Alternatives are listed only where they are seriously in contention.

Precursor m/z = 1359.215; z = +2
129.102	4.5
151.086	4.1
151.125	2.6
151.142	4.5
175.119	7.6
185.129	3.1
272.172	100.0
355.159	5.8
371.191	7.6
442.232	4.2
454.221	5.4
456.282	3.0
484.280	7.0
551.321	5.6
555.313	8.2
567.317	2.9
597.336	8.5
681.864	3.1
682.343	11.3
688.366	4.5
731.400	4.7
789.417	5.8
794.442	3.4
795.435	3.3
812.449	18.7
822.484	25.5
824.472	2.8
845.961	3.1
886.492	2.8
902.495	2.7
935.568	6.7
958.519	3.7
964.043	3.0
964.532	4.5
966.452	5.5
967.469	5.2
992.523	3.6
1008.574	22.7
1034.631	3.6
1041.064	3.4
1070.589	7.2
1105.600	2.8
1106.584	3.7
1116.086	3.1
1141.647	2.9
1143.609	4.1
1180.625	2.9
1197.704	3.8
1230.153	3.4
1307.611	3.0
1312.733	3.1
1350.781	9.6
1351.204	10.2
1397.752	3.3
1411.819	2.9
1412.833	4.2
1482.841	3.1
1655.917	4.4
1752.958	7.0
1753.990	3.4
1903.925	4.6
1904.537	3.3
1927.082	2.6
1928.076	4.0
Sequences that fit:
  MKVETFETPQDAAKALAGEVAELIR (prob. 60%)
  something unlisted (prob. 40%)
Observed mass: 2716.415 Da
Ions assigned:
175.119: y1 +R
886.492: y8
1141.647: y11 +ALA
1411.819: y14 +AAK
966.452: b8
812.449: y7-NH3
1106.584: y21-H2O++
1412.833: y14 isotope

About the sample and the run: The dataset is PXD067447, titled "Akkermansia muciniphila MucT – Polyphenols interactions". Organism: Akkermansia muciniphila ATCC BAA-835. Sample details: strain: MucT (ATCC BAA-835); material: cells; medium: basal medium; treatment: vehicle control; time: 12 h. Cleavage enzyme: trypsin. Precursors were fragmented using HCD; instrument: Orbitrap Exploris 480.